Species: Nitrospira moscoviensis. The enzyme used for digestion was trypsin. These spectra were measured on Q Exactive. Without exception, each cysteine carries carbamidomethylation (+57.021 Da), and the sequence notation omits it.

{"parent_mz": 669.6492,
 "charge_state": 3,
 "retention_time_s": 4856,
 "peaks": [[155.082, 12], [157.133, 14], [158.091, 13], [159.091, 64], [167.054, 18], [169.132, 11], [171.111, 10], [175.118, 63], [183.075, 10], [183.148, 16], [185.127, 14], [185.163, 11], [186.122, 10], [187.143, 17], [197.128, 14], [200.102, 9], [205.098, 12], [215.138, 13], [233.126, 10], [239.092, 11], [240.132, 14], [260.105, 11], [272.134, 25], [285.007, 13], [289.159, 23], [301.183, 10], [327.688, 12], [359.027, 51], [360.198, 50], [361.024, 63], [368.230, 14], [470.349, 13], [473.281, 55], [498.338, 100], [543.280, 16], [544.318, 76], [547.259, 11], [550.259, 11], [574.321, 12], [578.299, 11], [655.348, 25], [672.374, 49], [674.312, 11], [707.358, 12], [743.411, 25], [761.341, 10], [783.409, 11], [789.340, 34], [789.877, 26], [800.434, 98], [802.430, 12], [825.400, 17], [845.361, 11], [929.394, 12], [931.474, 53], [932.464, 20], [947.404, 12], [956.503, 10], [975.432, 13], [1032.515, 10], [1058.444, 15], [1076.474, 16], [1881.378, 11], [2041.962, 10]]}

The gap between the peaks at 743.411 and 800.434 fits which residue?
The difference is 57.023, which corresponds to glycine (G), residue mass 57.021.

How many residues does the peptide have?
18 residues long.

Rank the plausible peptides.
KEDGLMDWTMGAQALANR - 99%

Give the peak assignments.
157.133 AL-CO internal, 158.091 y1-NH3, 159.091 Imm-W, 171.111 GL internal, 175.118 y1, 185.127 AL internal, 200.102 AQ internal, 240.132 b2-H2O, 260.105 MGA internal, 272.134 y2-NH3, 289.159 y2, 360.198 y3, 473.281 y4, 543.280 b5, 544.318 y5, 655.348 y6-NH3, 672.374 y6, 674.312 b6, 743.411 y7, 783.409 y8-NH3, 789.340 b7, 800.434 y8, 931.474 y9, 975.432 b8, 1032.515 y10, 1058.444 b9-H2O, 1076.474 b9